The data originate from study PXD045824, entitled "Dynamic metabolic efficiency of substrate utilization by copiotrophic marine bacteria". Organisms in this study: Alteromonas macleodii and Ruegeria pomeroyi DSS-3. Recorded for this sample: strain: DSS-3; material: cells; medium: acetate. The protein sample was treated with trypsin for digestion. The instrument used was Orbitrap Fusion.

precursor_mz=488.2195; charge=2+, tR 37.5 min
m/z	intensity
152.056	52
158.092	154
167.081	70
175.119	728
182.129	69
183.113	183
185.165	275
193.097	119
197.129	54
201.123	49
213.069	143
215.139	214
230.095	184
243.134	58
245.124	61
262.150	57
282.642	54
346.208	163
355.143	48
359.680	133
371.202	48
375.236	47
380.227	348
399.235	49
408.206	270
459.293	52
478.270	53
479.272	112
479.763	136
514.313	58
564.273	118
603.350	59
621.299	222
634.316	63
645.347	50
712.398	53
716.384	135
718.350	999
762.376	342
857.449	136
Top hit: C[Carbamidomethyl]PPGPYER (99%)
Formula: C42H62N12O13S
Calculated monoisotopic mass: 974.4280 Da
Share of listed intensity explained: 47%
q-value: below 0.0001
From protein: Sulfur oxidation F protein (soxF, Q5LUQ2)
Location: 190-197
Taxon: Ruegeria pomeroyi
Order not fixed by the main ion series: P5-E7
Ion assignments: 158.092 (y1-NH3+), 175.119 (y1+), 230.095 (a2+), 282.642 (y4++), 355.143 (b3+), 359.680 (y6++), 408.206 (y7++), 564.273 (y4+), 621.299 (y5+), 718.350 (y6+)
Further peaks fit a co-eluting peptide: VDREVLSR (2+, m/z 487.27): 262.150 (y2+), 371.202 (b3+), 375.236 (y3+), 603.350 (y5+), 712.398 (b6+)